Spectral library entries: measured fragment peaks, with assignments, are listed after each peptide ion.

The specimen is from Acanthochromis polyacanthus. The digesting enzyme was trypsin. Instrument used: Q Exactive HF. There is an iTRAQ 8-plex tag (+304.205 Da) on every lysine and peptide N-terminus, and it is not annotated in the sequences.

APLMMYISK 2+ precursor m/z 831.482
101.071 5
102.055 6
104.053 2 immonium M
110.072 8
136.076 15 immonium Y
139.087 25
141.093 8
141.103 26
143.100 39
145.100 5
145.110 34
147.108 33
149.117 28
157.097 12
158.081 2
159.091 2
159.104 6
160.088 17
161.111 20
162.095 10
163.112 3
165.118 13
166.102 12
175.119 14
183.113 2
183.150 4
186.124 4
187.089 8
188.110 5
188.153 2
201.183 100
203.184 16
205.190 32
211.144 6
219.194 63
221.194 11
223.201 22
233.132 2
251.142 2
253.081 2
255.086 5
257.093 7
259.093 6
288.202 2
304.167 2
304.264 2
304.297 2
305.210 38 tag ion
322.238 2
323.221 2
342.186 7 internal PLM
348.253 10 a1+
374.232 2
375.246 6
376.247 93 b1+
388.284 2
404.279 20
418.298 12
419.248 4
420.240 6
427.293 3
433.266 2
436.253 2
451.315 43 y1+
473.225 5 internal PLMM
473.295 6 b2+
501.301 2
503.353 3
522.354 5
523.278 2
538.350 20 y2+
546.285 2
548.367 5
586.384 6 b3+
596.319 2
617.391 5
624.317 7
636.292 7
651.432 8 y3+
717.430 6 b4+
723.375 9
730.473 3
731.475 5
749.365 2 internal PLMMYI
814.492 5 y4+
829.551 2
848.463 5 b5+
945.536 6 y5+
982.506 2
983.533 2 a6+
1011.539 5 b6+
1012.506 2
1076.570 5 y6+
1286.715 17 y8+
1356.829 2
1357.756 10
1358.726 10
1359.710 6
1443.765 2
1521.840 2
How sure: very strong

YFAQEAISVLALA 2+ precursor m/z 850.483
101.071 9 immonium Q
102.055 25 immonium E
136.076 7 immonium Y
139.087 9
141.090 7
141.103 15
143.100 19
145.099 6
145.111 11
147.108 20
149.117 9
157.097 5
157.134 29
158.080 4
159.091 5
159.113 7
160.088 11
161.110 11
162.095 9
163.098 12
165.117 9
166.102 23
175.119 7
183.113 27
185.128 33 y2-H2O+
185.164 7
187.089 4
187.107 17
200.102 6
201.087 7
201.123 8
201.183 28
203.139 27 y2+
203.183 10
205.190 8
213.160 12
219.193 30
221.194 9
223.200 9
247.111 29
253.078 4
253.191 5
254.150 50 internal AIS-H2O
255.085 11
257.092 8
258.109 15
259.090 8
272.160 5 internal AIS
282.181 8 internal ISV-H2O
284.196 4 internal VLA
295.131 5
300.191 17 internal ISV
305.209 27 tag ion
312.118 5
323.219 14
329.144 13 internal AQE
343.691 5
344.182 5
353.218 5
361.168 5
365.181 10
371.226 8 internal AISV
381.163 5
383.193 9
405.283 6
407.722 5
433.268 5
440.278 5 a1+
451.315 11
468.273 59 b1+
472.243 51
507.761 32
508.757 8
546.353 6
564.300 5
587.342 4 a2+
598.814 13
607.819 12
615.341 42 b2+
616.356 10
645.414 6
686.381 43 b3+
729.360 5
814.437 45 b4+
872.540 6
943.480 66 b5+
947.468 6
996.502 4 b6-H2O+
997.495 5 b6-NH3+
1014.516 100 b6+
1019.608 5
1094.548 8
1095.536 4
1127.603 20 b7+
1196.622 72 b8-H2O+
1207.618 5
1214.630 16 b8+
1295.690 16 b9-H2O+
1297.673 7
1314.673 4
How sure: very strong

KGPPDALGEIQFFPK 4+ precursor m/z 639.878
101.071 8 immonium Q
102.055 13 immonium E
103.055 11
110.071 5
129.103 1
130.065 5
131.118 1
136.076 4
139.087 8
141.093 3
141.103 7
143.100 14
145.099 2
145.110 12
147.108 10
149.117 8
152.082 1
156.089 2
157.097 4
158.090 3
159.077 1
159.092 7
159.104 2
161.111 6
162.095 1
163.098 3
165.118 4
166.102 2
175.119 4
187.071 7
187.087 1
197.128 3
201.106 3
201.183 35
202.089 1
203.184 8
205.190 15
215.121 3
215.140 2
219.194 34
221.194 6
223.201 14
225.123 1
231.114 3
233.132 3
242.150 7 internal ALG
243.134 4
248.140 3
249.123 2
254.150 2
267.148 5
274.190 1
274.687 23 y2++
276.135 3
284.179 3
300.157 2 internal DAL
305.210 14 tag ion
307.189 2
322.237 3
323.221 3
334.199 7
345.202 14
369.259 3 b1++
388.283 3
397.770 1 b2++
418.292 4
450.316 2
451.315 43 y1+
460.316 1
461.303 2
464.320 1
491.287 1
522.355 1
530.360 3 y2-H2O+
547.365 6
548.368 100 y2+
552.336 12 b5++
587.852 9 b6++
617.392 1
630.397 3
643.891 1
644.397 9 b7++
672.907 9 b8++
677.351 2
678.363 1
695.435 7 y3+
723.430 4
736.928 4
737.418 34
770.471 2
776.438 1
793.476 1
793.970 7 b10++
794.496 5
842.504 5 y4+
857.999 5 b11++
858.496 7 b11++ M+1
890.477 2
1103.666 1 b5+
1169.646 3
How sure: very strong

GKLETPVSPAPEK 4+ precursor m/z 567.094
101.071 4
101.087 3
102.055 6 immonium E
110.072 41
112.087 4
130.067 3
136.076 10
139.087 18
141.092 10
141.102 43
143.100 37
145.098 4
145.110 30
147.108 34
149.117 15
153.107 4
157.097 15
158.081 6
159.104 16
160.088 35
161.111 33
162.095 24
162.109 3
163.098 35
163.111 15
165.118 15
166.102 15
169.097 18
169.134 15
175.119 35
185.092 20
187.090 11
187.107 4
197.129 6
199.108 25
201.183 100
203.183 20
205.190 25
212.998 5
219.194 85
221.194 20
223.201 20
227.102 14
232.140 16
255.086 5
256.129 10
257.092 11
266.151 21
284.160 17
305.209 31 tag ion
322.236 29
323.221 11
330.203 4 y3-H2O++
334.202 6
339.208 21 y3++
362.233 5 b1+
368.225 29
404.278 4
418.296 5
419.252 17
420.239 15
434.253 4
451.315 81 y1+
454.315 4 b3++
488.211 4
518.834 5 b4++
522.357 5
560.347 5 b5-H2O++
562.347 6 y2-H2O+
569.360 5 b5++
580.357 32 y2+
630.381 5
647.352 4
677.412 64 y3+
701.933 3 b8-H2O++
748.445 6 y4+
845.505 4 y5+
How sure: very strong

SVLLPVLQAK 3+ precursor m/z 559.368
101.071 9 immonium Q
102.056 5
104.053 4
110.072 8
127.087 4
129.102 5
131.118 7
136.076 39
139.087 16
141.091 6
141.103 12
143.100 24
145.110 22
147.108 18
149.117 15
153.108 9
155.081 14
157.096 6
160.088 8
161.111 12
162.095 4
163.098 10
165.118 8
166.102 7
169.134 47
175.119 18
183.149 20
188.110 4
197.129 38
201.183 59
203.184 11
205.190 20
211.147 7
215.121 4
219.194 52
221.194 7
223.201 18
229.155 8
233.132 5
240.170 5
242.150 15
268.167 4
274.188 4
302.701 4
304.169 4
305.210 29 tag ion
310.212 10 internal LPV
316.704 5
344.182 4
359.245 5
362.230 4
374.234 8
376.242 4
392.242 19 b1+
404.279 12
407.771 5
415.204 4
418.294 24
434.252 8
438.271 6 internal PVLQ
450.316 4
451.316 74 y1+
461.302 4
463.317 7 a2+
468.276 4
473.301 15 b2-H2O+
475.317 6
489.334 5
490.320 5
491.311 42 b2+
508.337 7
522.353 56 y2+
531.376 6
546.353 7
547.342 4
552.366 6
553.277 12
576.400 10 a3+
586.373 5
603.388 10
604.396 100 b3+
617.395 11
632.400 7 y3-H2O+
633.386 19 y3-NH3+
639.395 10
650.415 19 y3+
689.479 8 a4+
699.458 9
716.484 6
717.479 87 b4+
728.457 4
763.402 6
763.505 11 y4+
774.464 26
812.545 9
813.537 6
814.538 7 b5+
815.537 17
913.601 23 b6+
959.614 8 y6+
How sure: very strong

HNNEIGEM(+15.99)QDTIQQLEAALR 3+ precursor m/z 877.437
101.071 13 immonium Q
102.055 5 immonium E
110.071 13 immonium H
139.087 24
141.092 10
141.103 20
143.100 39
145.110 38
147.108 32
149.117 19
157.097 11
158.092 6 y1-NH3+
161.110 14
162.094 4
165.069 11
165.118 6
175.103 5
175.119 100 y1+
187.144 5
199.071 5
201.164 5
201.183 82
203.183 17
205.190 33
212.103 5
216.098 5
219.193 71
221.194 13
223.201 22
229.099 5
242.150 5 internal IQ
257.124 11 internal QQ
271.176 5 y2-NH3+
276.100 15 internal M(+15.99)Q
277.085 5 internal EM(+15.99)
288.202 17 y2+
305.211 25 tag ion
323.219 30
327.129 15
334.106 15 internal GEM(+15.99)
353.180 5
359.239 22 y3+
362.230 17
391.127 5 internal M(+15.99)QD
400.202 15 b4++
414.273 15 a1+
430.277 56 y4+
442.270 36 b1+
451.314 28
463.281 6
468.271 5
489.259 4
549.773 13 b7++
550.385 10
556.311 19 b2+
559.320 43 y5+
577.315 6
598.354 12
623.295 4 b8++
670.360 18 b3+
672.403 40 y6+
676.386 11
744.835 5 b10++
771.404 5 a4+
783.434 13 y7-NH3+
791.423 24
799.395 53 b4+
800.466 53 y7+
849.430 5
874.448 13
884.470 11
892.460 10
893.479 5
894.469 5 b5-H2O+
910.509 14 y8-H2O+
911.494 28 y8-NH3+
912.485 70 b5+
928.519 93 y8+
963.483 21
969.493 15 b6+
1021.582 15
1024.603 6
1034.541 25
1041.602 34 y9+
1070.566 5
1078.493 5
1098.548 28 b7+
1133.595 4
1136.591 6
1142.657 29 y10+
1174.592 5
1192.590 6
1245.588 6 b8+
1257.683 23 y11+
1258.670 14
1283.679 11
1368.715 5 y12-NH3+
1385.723 10 y12+
1496.779 19
1498.754 5
How sure: strong